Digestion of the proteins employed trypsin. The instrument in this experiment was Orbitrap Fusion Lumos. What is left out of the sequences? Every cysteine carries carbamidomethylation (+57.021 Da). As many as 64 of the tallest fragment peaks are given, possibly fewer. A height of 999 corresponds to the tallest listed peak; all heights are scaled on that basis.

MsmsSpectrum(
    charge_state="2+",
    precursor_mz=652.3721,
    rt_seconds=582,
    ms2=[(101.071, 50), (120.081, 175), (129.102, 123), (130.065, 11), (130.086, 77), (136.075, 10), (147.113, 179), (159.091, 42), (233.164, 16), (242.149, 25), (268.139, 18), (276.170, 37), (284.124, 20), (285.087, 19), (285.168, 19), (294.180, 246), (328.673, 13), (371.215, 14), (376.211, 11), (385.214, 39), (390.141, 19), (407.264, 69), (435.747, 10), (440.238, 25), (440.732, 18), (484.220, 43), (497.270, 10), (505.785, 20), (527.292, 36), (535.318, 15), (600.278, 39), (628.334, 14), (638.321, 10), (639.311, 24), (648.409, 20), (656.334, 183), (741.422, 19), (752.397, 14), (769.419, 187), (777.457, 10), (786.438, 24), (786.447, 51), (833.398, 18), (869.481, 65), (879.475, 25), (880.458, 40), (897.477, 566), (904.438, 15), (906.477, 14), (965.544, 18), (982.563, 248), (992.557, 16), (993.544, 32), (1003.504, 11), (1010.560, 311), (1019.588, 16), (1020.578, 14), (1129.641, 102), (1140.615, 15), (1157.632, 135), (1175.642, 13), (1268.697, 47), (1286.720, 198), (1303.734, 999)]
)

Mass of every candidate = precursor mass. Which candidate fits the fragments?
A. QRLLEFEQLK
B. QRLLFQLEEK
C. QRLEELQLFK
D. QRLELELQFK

(C)
Ion matches (b and y): 5 for A, 6 for B, 18 for C and 13 for D.

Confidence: very strong, 99%
Matched peaks: {"a1": 101.071, "immonium F": 120.081, "y1-H2O": 129.102, "y1-NH3": 130.086, "y1": 147.113, "internal-LQ": 242.149, "b2-NH3": 268.139, "y2-H2O": 276.170, "b2": 285.168, "y2": 294.180, "b5++": 328.673, "b6-H2O++": 376.211, "b6++": 385.214, "y3": 407.264, "b7-H2O++": 440.238, "b7-NH3++": 440.732, "b8-NH3++": 497.270, "b8++": 505.785, "b4": 527.292, "y4": 535.318, "b5-H2O": 638.321, "b5-NH3": 639.311, "y5": 648.409, "b5": 656.334, "a6": 741.422, "b6-NH3": 752.397, "b6": 769.419, "y6": 777.457, "a7": 869.481, "b7-H2O": 879.475, "b7-NH3": 880.458, "b7": 897.477, "y7": 906.477, "a8": 982.563, "b8-H2O": 992.557, "b8-NH3": 993.544, "b8": 1010.560, "y8": 1019.588, "a9": 1129.641, "b9-NH3": 1140.615, "b9": 1157.632, "p": 1303.734}